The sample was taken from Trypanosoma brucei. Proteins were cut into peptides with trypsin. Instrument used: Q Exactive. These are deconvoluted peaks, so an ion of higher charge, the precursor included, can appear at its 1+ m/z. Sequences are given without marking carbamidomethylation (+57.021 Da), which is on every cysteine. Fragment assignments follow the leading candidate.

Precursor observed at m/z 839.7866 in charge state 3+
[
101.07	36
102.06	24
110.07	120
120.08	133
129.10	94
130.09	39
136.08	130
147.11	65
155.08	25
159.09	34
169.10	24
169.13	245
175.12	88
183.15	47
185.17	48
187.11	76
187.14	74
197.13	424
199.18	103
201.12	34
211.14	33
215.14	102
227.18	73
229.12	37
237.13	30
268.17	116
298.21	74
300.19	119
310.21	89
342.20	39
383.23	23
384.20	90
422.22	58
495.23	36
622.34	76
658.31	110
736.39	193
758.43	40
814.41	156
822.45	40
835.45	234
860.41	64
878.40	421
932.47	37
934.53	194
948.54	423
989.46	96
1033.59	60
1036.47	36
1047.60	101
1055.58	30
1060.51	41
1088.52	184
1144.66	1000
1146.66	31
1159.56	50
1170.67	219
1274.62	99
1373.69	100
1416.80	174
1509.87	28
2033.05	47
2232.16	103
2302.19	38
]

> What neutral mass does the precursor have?
It comes to 2516.338 Da, via (m/z − 1.00728) × 3.

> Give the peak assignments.
* 147.11 = y1 +K
* 422.22 = y4 +TSS
* 622.34 = y6 +SL
* 736.39 = y7 +N
* 835.45 = y8 +V
* 948.54 = y9 +L
* 1047.60 = y10 +V
* 1144.66 = y11 +P
* 2232.16 = y21
* 215.14 = b2 +IT
* 383.23 = b4 +AP
* 1274.62 = b12
* 1373.69 = b13 +V
* 129.10 = y1-H2O
* 130.09 = y1-NH3
* 197.13 = b2-H2O
* 268.17 = b3-H2O
* 187.14 = a2
* 169.10 = int(AP)
* 183.15 = int(PI-CO)
* 201.12 = int(SL)
* 211.14 = int(PI)
* 229.12 = int(EV)
* 310.21 = int(PVL)
* 102.06 = immonium E
* 136.08 = immonium Y

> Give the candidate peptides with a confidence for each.
ITAPIGYKEGDEVPVLVNSLTSSK 0.99

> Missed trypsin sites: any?
1 missed, following K8.